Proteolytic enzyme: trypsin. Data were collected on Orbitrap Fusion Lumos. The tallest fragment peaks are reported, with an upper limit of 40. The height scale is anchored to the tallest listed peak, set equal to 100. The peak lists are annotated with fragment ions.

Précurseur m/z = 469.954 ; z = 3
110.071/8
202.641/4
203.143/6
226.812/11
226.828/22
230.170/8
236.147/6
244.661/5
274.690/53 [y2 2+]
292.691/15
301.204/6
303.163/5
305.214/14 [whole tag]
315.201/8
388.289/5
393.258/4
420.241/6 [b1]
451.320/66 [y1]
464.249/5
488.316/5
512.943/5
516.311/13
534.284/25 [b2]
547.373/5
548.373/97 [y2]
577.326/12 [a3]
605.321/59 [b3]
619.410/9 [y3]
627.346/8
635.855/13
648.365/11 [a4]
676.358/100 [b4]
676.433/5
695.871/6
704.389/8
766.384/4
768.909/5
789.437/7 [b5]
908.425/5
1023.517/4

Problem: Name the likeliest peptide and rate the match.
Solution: [TMTpro]-DNAAIAPK[TMTpro]
Est. probability: 0.99

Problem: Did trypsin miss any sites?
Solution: Missed sites: 0.